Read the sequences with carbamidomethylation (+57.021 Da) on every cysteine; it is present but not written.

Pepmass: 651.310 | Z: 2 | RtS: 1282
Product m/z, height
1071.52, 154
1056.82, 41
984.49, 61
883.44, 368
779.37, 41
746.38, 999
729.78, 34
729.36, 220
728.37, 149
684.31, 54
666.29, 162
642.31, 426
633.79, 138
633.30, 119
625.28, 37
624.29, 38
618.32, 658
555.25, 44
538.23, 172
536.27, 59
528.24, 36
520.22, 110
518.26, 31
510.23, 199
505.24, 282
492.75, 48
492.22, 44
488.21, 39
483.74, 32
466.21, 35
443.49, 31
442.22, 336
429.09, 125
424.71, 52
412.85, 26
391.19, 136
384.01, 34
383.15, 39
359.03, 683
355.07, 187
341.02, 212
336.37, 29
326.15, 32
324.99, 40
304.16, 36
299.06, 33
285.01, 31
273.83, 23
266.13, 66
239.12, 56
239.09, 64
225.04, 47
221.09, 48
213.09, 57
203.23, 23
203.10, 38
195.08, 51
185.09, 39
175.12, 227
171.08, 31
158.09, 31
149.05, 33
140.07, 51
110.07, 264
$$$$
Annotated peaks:
mz,ion
175.12,y1
304.16,y2
391.19,y3
505.24,y4
618.32,y5
746.38,y6
883.44,y7
442.22,y7^2
984.49,y8
492.75,y8^2
1071.52,y9
536.27,y9^2
158.09,y1-NH3
488.21,y4-NH3
728.37,y6-H2O
729.36,y6-NH3
483.74,y8-H2O^2
213.09,b2-H2O
538.23,b5-H2O
666.29,b6-H2O
779.37,b7-H2O
555.25,b10-H2O^2
203.10,a2
642.31,parent-H2O^2
239.12,internal TH
266.13,internal HQ
326.15,internal STH
110.07,imm H
Top hit: ETSTHQLNSER
Probability correct: 0.99
Modified residues: none; Calculated monoisotopic mass: 1300.6008 Da; Intensity explained: 65%; Bonds covered: 9 of 10; Source protein: Alpha-1,3-mannosyl-glycoprotein 4-beta-N-acetylglucosaminyltransferase C (MGAT4C, Q9UBM8); Species: Homo sapiens

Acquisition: Sample origin: Homo sapiens. The proteins underwent trypsin digestion. Dissociation method: HCD.